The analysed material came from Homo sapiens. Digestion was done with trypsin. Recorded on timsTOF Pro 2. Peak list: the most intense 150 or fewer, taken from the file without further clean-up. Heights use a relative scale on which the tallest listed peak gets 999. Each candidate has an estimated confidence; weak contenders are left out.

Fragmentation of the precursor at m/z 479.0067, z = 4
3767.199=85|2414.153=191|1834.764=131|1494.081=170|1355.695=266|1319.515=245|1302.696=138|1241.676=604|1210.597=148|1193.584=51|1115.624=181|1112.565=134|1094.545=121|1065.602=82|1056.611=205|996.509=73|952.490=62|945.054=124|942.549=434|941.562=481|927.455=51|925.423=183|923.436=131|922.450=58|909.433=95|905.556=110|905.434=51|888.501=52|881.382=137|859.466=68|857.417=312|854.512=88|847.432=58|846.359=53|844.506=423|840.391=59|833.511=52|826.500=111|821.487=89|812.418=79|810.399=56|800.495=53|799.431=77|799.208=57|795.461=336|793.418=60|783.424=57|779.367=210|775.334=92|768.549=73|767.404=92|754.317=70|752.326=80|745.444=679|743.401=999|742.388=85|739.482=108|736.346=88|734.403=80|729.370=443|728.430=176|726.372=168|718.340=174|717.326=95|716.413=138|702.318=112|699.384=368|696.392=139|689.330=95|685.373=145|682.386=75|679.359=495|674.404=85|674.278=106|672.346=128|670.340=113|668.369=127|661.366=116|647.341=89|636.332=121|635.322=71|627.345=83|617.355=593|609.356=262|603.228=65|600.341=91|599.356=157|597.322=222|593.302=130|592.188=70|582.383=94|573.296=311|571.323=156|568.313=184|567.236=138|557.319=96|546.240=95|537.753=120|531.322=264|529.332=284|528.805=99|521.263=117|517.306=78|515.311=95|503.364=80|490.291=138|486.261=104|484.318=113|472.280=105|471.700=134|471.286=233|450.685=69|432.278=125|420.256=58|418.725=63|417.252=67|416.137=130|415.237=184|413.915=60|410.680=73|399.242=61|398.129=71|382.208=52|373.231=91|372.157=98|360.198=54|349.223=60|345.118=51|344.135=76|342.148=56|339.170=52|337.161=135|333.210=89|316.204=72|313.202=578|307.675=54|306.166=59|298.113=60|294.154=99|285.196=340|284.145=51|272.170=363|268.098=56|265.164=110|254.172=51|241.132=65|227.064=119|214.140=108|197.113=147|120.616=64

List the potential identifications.
GRVPFN[Deamidated]GQDPVKGQVSVK [98%]

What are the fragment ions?
ion	m/z
b4-NH3++	197.11
a3+	285.20
b3+	313.20
y3+	333.21
y7++	373.23
int(N[Deamidated]GQD)	416.14
y4+	432.28
y9++	471.29
y10++	528.81
b5+	557.32
y6-H2O+	599.36
y6-NH3+	600.34
y6+	617.36
y13-NH3++	670.34
b6+	672.35
y7-NH3+	728.43
b7+	729.37
y14-H2O++	743.40
y7+	745.44
y8-H2O+	826.50
b8-NH3+	840.39
y8+	844.51
b8+	857.42
y9+	941.56
y10+	1056.61
y12+	1241.68